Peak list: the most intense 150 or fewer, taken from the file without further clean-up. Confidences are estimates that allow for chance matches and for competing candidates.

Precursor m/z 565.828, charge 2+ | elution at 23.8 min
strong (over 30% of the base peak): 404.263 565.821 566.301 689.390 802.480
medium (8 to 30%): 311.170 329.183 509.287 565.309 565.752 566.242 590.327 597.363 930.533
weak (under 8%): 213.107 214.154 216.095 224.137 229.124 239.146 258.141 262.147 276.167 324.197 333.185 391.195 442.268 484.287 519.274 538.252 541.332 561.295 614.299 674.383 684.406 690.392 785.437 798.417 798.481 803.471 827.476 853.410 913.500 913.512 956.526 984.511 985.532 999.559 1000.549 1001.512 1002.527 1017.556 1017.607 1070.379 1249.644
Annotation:
b3-H2O: 311.17
b3: 329.18
y3: 404.26
b4: 442.27
y9^2: 509.29
b5: 541.33
y5: 590.33
y6: 689.39
y6 M+1: 690.39
y7-NH3: 785.44
y7: 802.48
y8-NH3: 913.51
y8: 930.53
y9-H2O: 999.56
y9-NH3: 1000.55
y9: 1017.56
Plausible peptides:
1. ISQIVADTRK	99%
Modified residues: none
Monoisotopic mass: 1129.6455 Da
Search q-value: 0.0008
Measured neutral mass: 1129.641 Da

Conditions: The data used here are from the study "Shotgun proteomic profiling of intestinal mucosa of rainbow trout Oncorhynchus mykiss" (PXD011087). The analysed material came from Oncorhynchus mykiss. Sample details: material: posterior intestinal mucosa; treatment: Yersinia ruckeri biotype 1 (CSF007-82) bath exposure; time: 3 days post exposure; extract: FASP tryptic digest. The digesting enzyme was trypsin. Recorded on TripleTOF 5600.